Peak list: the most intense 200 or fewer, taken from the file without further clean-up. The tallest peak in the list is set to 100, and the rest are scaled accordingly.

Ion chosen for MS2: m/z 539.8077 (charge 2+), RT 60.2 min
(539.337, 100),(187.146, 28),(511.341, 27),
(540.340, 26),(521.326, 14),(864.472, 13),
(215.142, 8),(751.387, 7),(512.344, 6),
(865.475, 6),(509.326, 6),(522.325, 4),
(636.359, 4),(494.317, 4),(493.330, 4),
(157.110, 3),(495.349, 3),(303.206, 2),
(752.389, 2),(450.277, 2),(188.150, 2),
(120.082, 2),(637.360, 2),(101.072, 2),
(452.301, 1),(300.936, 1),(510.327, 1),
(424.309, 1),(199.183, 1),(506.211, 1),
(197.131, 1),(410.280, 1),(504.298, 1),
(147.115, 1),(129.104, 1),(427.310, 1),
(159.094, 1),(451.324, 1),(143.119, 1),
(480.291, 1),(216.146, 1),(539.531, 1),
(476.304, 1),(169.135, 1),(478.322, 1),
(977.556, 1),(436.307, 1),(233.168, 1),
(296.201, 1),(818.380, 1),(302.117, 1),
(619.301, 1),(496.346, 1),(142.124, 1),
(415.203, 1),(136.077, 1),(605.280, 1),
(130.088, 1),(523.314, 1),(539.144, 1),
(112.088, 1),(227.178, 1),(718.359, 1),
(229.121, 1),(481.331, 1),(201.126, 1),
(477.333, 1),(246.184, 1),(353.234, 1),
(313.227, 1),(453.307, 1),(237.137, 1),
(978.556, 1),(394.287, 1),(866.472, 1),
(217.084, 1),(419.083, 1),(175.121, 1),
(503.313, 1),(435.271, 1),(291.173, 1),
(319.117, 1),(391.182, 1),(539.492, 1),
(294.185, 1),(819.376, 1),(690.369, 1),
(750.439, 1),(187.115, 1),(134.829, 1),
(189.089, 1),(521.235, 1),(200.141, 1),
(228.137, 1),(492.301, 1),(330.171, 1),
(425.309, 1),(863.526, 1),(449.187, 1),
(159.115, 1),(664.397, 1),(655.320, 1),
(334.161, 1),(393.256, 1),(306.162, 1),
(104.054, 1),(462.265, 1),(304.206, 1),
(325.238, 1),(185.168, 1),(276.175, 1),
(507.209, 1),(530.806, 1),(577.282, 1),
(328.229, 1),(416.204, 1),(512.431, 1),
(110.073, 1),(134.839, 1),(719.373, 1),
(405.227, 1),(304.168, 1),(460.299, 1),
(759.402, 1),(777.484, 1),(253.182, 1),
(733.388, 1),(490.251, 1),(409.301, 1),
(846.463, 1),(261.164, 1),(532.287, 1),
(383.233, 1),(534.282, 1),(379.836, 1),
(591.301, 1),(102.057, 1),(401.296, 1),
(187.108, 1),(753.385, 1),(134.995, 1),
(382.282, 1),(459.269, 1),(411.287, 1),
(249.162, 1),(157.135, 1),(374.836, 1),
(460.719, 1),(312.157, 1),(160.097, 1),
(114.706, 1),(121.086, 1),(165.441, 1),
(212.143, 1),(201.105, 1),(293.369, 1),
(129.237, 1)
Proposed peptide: TLIDWFGVK, 0.99
Modifications: none
Calculated mass: 1077.5859 Da
Intensity explained: 28%
Backbone bonds with an ion: 8 of 8
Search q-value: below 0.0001
Measured neutral mass: 1077.601 Da
Explained peaks: 147.115 y1, 246.184 y2, 303.206 y3, 450.277 y4, 636.359 y5, 751.387 y6, 864.472 y7, 977.556 y8, 215.142 b2, 328.229 b3, 129.104 y1-18, 130.088 y1-17, 846.463 y7-18, 197.131 b2-18, 187.146 a2, 530.806 prec-18^2, 199.183 internal LI-28, 201.126 internal ID-28, 227.178 internal LI, 229.121 internal ID, 302.117 internal DW, 304.168 internal FGV, 306.162 internal WF-28, 334.161 internal WF, 391.182 internal WFG, 415.203 internal IDW, 449.187 internal DWF, 490.251 internal WFGV, 506.211 internal DWFG, 120.082 imm. F, 159.094 imm. W, 121.086 imm. F 13C, 160.097 imm. W 13C, 188.150 a2 13C, 216.146 b2 13C, 416.204 internal IDW 13C, 507.209 internal DWFG 13C, 637.360 y5 13C, 752.389 y6 13C, 865.475 y7 13C, 866.472 y7 13C2, 978.556 y8 13C

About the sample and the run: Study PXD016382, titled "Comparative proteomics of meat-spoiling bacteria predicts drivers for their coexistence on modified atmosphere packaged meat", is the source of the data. Digestion of the proteins employed trypsin. Instrument: Q Exactive HF-X, HCD.